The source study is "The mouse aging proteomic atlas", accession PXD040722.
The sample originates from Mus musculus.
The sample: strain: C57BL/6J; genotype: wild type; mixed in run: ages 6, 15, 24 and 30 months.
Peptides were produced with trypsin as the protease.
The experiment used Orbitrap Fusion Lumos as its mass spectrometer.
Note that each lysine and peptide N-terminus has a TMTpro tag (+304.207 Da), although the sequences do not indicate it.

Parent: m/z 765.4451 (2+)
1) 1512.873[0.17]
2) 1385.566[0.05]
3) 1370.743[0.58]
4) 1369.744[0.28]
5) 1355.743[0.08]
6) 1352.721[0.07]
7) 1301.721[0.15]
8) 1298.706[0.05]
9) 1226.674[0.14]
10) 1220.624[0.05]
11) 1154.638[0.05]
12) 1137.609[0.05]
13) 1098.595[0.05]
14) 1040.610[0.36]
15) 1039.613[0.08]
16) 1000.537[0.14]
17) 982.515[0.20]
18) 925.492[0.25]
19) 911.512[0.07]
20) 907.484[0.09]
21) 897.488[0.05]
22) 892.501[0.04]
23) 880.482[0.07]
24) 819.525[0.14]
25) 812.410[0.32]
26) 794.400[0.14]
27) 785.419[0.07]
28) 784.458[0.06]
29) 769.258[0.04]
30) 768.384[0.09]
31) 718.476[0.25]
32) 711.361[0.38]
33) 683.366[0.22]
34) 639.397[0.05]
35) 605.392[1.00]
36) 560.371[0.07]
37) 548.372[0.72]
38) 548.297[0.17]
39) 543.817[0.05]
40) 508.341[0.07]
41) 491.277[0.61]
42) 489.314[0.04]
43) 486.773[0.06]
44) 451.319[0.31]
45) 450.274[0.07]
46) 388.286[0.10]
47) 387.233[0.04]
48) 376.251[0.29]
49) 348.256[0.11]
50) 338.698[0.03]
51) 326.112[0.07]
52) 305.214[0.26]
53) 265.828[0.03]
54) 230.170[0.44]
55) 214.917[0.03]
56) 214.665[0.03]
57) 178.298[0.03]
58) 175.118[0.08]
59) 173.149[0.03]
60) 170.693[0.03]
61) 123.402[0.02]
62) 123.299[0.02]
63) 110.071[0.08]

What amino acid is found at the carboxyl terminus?
K, that is, lysine.

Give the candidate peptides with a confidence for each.
AN(+0.98)GYTLGPK, 0.99

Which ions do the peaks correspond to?
cleaved tag	305.214
a1	348.256
b1	376.251
y1	451.319
b2	491.277
b3	548.297
y2	548.372
y3	605.392
a4	683.366
b4	711.361
y4	718.476
b5-H2O	794.400
b5	812.410
y5	819.525
b6-H2O	907.484
b6	925.492
b7	982.515
y7	1039.613
y8-NH3	1137.609
y8	1154.638

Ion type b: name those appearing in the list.
b1, b2, b3, b4, b5, b6 and b7.

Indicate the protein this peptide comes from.
Nebulin (Neb, A0A571BF58), residues 5718 to 5726.